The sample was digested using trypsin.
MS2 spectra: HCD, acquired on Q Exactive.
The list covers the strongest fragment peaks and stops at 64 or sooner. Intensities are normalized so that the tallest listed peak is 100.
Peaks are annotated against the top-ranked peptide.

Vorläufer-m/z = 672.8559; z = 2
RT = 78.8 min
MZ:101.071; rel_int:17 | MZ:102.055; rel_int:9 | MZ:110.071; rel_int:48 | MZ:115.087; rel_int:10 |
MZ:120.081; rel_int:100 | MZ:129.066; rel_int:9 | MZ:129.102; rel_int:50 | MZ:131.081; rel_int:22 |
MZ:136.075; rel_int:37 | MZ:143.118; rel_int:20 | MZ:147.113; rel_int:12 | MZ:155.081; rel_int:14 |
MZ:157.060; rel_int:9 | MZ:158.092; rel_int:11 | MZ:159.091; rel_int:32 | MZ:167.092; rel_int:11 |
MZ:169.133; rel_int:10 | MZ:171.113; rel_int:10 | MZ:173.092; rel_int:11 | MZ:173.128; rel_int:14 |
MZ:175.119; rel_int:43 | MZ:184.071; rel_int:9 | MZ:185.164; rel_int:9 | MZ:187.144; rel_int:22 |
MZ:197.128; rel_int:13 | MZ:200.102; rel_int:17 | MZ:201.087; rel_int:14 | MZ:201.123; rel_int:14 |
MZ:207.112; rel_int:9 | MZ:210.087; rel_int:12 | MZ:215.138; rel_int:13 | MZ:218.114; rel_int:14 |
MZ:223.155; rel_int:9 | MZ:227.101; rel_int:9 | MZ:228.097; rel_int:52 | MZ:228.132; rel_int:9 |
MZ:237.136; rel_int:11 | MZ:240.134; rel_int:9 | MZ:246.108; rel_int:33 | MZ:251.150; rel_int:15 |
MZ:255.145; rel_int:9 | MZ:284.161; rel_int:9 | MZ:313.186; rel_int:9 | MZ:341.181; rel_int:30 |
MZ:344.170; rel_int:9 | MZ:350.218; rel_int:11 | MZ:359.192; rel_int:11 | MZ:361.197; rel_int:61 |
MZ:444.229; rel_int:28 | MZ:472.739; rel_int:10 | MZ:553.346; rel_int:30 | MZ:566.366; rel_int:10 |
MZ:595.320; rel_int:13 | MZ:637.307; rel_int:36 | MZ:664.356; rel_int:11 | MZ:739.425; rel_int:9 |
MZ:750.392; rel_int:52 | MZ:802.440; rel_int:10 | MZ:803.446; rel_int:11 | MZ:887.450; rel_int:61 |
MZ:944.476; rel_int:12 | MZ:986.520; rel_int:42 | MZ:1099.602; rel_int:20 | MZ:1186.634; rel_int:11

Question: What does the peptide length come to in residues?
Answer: It has 10 residues.

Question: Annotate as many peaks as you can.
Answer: 120.081 = immonium F, 887.450 = y6+, 361.197 = y2+, 750.392 = y5+, 228.097 = b2-H2O+, 110.071 = immonium H, 175.119 = y1+, 986.520 = y7+, 637.307 = y4+, 246.108 = b2+, 159.091 = immonium W, 341.181 = b3-H2O+, 444.229 = y6++, 131.081 = a1+, 1099.602 = y8+, 251.150 = int HL, 173.128 = int SI-CO, 218.114 = a2+, 201.123 = int SI, 595.320 = b5+, 350.218 = int IVH, 1186.634 = y9+, 359.192 = b3+, 237.136 = int VH, 158.092 = y1-NH3+, 223.155 = int HL-CO, 344.170 = y2-NH3+, 102.055 = immonium E

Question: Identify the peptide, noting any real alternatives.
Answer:
1. [+57.0215]-TSIVHLFEWR, good, 85%

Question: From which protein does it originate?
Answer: Pancreatic alpha-amylase (AMY2A, P04746, Homo sapiens), residues 26 to 35; it is shared, with other genes numbering 2.

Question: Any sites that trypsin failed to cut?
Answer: No site was missed.

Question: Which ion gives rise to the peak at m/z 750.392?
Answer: Ion: y5+. m/z: 750.392. Corresponds to the last 5 residues (LFEWR), charge 1+.

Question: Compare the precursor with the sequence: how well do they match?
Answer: Taking 672.8566 as the calculated m/z, the error equals -1.0 ppm.